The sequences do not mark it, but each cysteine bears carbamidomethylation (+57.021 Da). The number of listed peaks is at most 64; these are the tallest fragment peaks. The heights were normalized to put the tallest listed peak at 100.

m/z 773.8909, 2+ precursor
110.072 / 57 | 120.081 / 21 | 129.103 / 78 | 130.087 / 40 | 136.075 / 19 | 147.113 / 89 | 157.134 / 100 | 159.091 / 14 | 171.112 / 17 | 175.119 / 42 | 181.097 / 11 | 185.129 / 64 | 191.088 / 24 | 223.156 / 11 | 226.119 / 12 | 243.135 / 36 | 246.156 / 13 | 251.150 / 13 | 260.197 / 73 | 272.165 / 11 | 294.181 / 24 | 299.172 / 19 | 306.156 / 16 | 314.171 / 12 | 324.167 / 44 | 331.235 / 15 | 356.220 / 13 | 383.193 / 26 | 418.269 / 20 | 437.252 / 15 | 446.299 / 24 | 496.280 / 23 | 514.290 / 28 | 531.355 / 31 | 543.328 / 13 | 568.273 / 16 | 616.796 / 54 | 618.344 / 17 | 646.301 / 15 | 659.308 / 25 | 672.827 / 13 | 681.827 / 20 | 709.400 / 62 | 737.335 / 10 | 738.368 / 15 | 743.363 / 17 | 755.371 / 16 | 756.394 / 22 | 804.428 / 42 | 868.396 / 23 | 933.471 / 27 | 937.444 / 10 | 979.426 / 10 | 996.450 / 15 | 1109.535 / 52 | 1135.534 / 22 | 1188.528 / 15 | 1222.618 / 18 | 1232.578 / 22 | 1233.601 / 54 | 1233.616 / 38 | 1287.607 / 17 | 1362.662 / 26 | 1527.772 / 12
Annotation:
147.113  y(1) +K
260.197  y(2) +L
446.299  y(4) +SV
618.344  y(6) +GD
804.428  y(7) +W
933.471  y(8) +E
1233.616  y(11) +GDK
1362.662  y(12) +E
681.827  y(12)++
738.368  y(13)++ +L
185.129  b(2) +AL
314.171  b(3) +E
743.363  b(7)
1188.528  b(11)
129.103  y(1)-H2O
130.087  y(1)-NH3
672.827  y(12)-H2O++
157.134  a(2)
159.091  immonium W
Likeliest peptide: ALEGDKEWGDSVLK [firm]
Modifications: none | Molecular formula: C68H107N17O24 | Monoisotopic mass: 1545.7675 Da | Explained intensity: 41% | Backbone bonds with an ion: 10 of 13 | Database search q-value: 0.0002 | Taxon: Streptomyces rimosus | Order taken from the database: G4-K6, G9-D10

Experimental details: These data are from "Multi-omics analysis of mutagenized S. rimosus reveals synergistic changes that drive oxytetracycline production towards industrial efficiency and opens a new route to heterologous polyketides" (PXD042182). Organism(s): Streptomyces rimosus subsp. rimosus. Conditions of this sample: material: cells. Protein cleavage by trypsin. Instrument | Q Exactive HF. Multiply charged fragments may be listed at their singly charged m/z, since the data were charge-deconvoluted.